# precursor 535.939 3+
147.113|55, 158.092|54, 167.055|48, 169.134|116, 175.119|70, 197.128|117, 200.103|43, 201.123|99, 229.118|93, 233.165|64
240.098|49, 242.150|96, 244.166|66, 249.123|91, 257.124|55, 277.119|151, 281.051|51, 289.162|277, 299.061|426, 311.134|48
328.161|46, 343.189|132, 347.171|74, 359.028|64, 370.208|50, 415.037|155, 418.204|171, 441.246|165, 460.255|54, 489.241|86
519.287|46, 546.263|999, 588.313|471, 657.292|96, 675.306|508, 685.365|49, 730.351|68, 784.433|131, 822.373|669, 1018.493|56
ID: IQQAFPVFEGAEGGR
Est. probability: 0.99
Formula: C72H108N20O22; Calculated mass: 1604.7947 Da; Bonds covered: 12 of 14; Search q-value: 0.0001; Residues whose order the peaks leave open: I1-Q2
Peaks accounted for:
158.092 y1-NH3
169.134 int(PV-CO)
175.119 y1
197.128 int(PV)
200.103 int(QA)
242.150 b2
249.123 int(FE-CO)
257.124 int(QQ)
277.119 int(FE)
289.162 y3
328.161 int(QQA)
347.171 int(QAF)
370.208 b3
418.204 y4
441.246 b4
489.241 y5
546.263 y6
588.313 b5
657.292 y7-H2O
675.306 y7
685.365 b6
784.433 b7
822.373 y8
1018.493 y10

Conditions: Sample: Mus musculus. Recorded for this sample: material: RNA pull-down eluate from differentiated neuronal cell lysate; extract: desthiobiotinylated RNA affinity purification. For digestion, trypsin was used. These spectra were measured on Q Exactive HF. Fragments with a clear isotope pattern were recalculated as singly charged ions.